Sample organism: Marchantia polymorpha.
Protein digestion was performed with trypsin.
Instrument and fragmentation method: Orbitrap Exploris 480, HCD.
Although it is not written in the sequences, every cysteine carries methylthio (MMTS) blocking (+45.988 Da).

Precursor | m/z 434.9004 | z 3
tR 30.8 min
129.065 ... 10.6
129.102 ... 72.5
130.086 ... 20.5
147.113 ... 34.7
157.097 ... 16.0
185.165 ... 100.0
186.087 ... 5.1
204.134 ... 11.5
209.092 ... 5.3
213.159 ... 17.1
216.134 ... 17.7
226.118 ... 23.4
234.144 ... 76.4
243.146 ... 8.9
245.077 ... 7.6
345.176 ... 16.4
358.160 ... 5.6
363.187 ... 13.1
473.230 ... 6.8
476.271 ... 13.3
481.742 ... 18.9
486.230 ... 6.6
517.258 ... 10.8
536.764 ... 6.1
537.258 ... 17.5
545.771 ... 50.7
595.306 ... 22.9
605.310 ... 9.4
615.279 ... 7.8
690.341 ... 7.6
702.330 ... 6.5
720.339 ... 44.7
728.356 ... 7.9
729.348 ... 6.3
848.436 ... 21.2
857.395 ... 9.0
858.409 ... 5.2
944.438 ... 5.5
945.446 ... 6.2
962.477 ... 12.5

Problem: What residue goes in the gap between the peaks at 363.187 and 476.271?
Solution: The two peaks differ by 113.084; this matches leucine or isoleucine (L/I), residue mass 113.084.

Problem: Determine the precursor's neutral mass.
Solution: Result 1301.679 Da; calc: (m/z − 1.00728) × 3.

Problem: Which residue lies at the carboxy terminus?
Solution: K, that is, lysine.

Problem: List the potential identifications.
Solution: {"IVGANKDELESK": "99%"}

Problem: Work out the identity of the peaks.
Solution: 147.113 [y1+]; 234.144 [y2+]; 363.187 [y3+]; 476.271 [y4+]; 605.310 [y5+]; 720.339 [y6+]; 848.436 [y7+]; 962.477 [y8+]; 481.742 [y8++]; 517.258 [y9++]; 545.771 [y10++]; 595.306 [y11++]; 213.159 [b2+]; 129.102 [y1-H2O+]; 130.086 [y1-NH3+]; 216.134 [y2-H2O+]; 345.176 [y3-H2O+]; 702.330 [y6-H2O+]; 945.446 [y8-NH3+]; 473.230 [y8-NH3++]; 536.764 [y10-H2O++]; 537.258 [y10-NH3++]; 185.165 [a2+]; 129.065 [int(GA)]; 157.097 [int(VG)]; 186.087 [int(AN)]; 243.146 [int(NK)]; 245.077 [int(DE)]; 358.160 [int(DEL)]

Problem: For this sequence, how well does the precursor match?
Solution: The mass error is -2.5 ppm, as the calculated m/z is 434.9015.